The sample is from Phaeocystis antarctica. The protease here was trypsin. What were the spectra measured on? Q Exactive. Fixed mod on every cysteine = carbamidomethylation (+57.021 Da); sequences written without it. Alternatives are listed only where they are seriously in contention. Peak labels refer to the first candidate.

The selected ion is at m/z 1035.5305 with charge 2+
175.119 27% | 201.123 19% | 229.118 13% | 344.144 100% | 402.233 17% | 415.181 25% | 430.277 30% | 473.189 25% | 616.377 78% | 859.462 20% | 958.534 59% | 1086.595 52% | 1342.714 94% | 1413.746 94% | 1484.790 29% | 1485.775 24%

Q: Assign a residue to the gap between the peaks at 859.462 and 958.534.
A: With a residue mass of 99.068, valine (V) matches the gap of 99.072.

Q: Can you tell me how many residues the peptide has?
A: It contains 19 residues.

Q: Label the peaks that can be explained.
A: b3 = 344.14, y13 = 1413.75, y12 = 1342.71, y6 = 616.38, y9 = 958.53, y10 = 1086.60, y4 = 430.28, y14 = 1484.79, y1 = 175.12, internal DDIE = 473.19, y8 = 859.46, a2 = 201.12, b2 = 229.12

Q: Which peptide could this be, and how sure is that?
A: IDDIEAAQQQVQDSVALAR
Probability: 99%
Other contenders: none

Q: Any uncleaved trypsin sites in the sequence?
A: No.